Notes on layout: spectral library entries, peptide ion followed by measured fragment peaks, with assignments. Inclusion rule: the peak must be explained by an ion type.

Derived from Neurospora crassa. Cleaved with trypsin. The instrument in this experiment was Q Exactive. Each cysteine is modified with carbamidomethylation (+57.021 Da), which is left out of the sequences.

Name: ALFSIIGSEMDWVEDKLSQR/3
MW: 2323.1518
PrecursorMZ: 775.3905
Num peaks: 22
101.072 10 Q immonium
102.056 6 E immonium
104.054 13 M immonium
120.081 100 F immonium
157.134 26 a2
158.092 5 y1-NH3
159.092 17 W immonium
175.119 23 y1
185.129 24 b2
274.104 5 internal GSE
332.198 5 b3
390.212 9 y3
401.219 13 b4-H2O
514.302 5 b5-H2O
580.810 5 y9²⁺
631.387 14 y5
746.421 9 y6
840.389 9 y14²⁺
875.462 17 y7
974.531 16 y8
1160.602 10 y9
1275.633 8 y10
Confidence in the match: almost certain

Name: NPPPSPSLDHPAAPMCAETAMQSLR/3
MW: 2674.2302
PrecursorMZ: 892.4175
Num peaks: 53
110.072 42 H immonium
133.044 5 C(cam) immonium
141.103 7 internal PA-CO
157.098 6 internal PS-CO
167.083 18 internal PS-H2O
167.119 6 internal PP-CO
169.097 36 internal PA
175.120 28 y1
184.108 100 a2
185.093 19 internal PS
195.078 15 b2-NH3
195.114 7 internal PP
201.107 21 internal PM-CO
201.123 5 internal SL
212.103 38 b2
229.101 15 internal PM
232.076 6 internal CA
235.120 9 internal HP
240.135 27 internal PAA
264.135 7 internal PPS-H2O
282.148 19 internal PPS
288.204 26 y2
291.147 18 b3-H2O
292.129 39 b3-NH3
309.155 31 b3
375.237 9 y3
389.135 9 internal PMC
413.205 8 internal PSLD
503.294 9 y4
550.264 25 internal PSLDH
579.313 6 internal PPSPSL
597.294 8 b12-NH3²⁺
634.339 22 y5
697.818 24 y12²⁺
705.372 24 y6
789.399 7 y7-NH3
806.422 45 y7
817.382 6 y15²⁺
877.407 17 y16-NH3²⁺
935.464 32 y8
989.470 5 y9-NH3
1006.502 38 y9
1092.009 17 y20²⁺
1166.522 42 y10
1184.046 18 y22²⁺
1223.565 9 y23-H2O²⁺
1232.575 27 y23²⁺
1233.079 47 y23²⁺ M+1
1297.567 18 y11
1394.630 85 y12
1536.714 6 y14
1633.743 58 y15
1770.796 6 y16
Confidence in the match: almost certain

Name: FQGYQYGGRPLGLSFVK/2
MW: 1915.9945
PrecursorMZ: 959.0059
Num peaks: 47
101.072 7 Q immonium
120.081 100 F immonium
129.103 22 y1-H2O
130.087 23 y1-NH3
136.076 12 Y immonium
147.113 28 y1
193.097 5 internal GY-CO
207.113 5 internal SF-CO
221.093 3 internal GY
228.172 4 y2-H2O
235.109 5 internal SF
246.182 19 y2
248.139 3 a2
258.146 1 internal GLS
259.108 18 b2-NH3
268.167 5 internal PLG
271.150 2 internal GGR
276.135 46 b2
292.130 7 internal YQ
315.146 1 b3-H2O
316.130 5 b3-NH3
333.157 34 b3
349.152 12 internal QGY
381.250 1 internal PLGL
393.251 6 y3
468.225 10 a4
477.208 1 internal QGYQ
478.208 1 b4-H2O
480.283 8 y4
496.220 4 b4
607.254 3 b5-NH3
624.274 1 b5
650.385 6 y6
821.437 4 y15²⁺
860.522 7 y8
876.951 3 b16-H2O²⁺
1057.484 7 b9
1073.650 4 y10
1113.633 3 y11-NH3
1130.671 17 y11
1249.617 4 b11-H2O
1293.732 15 y12
1421.792 9 y13
1437.714 2 b13
1507.735 2 b14-NH3
1641.884 10 y15
1671.814 2 b15
Confidence in the match: almost certain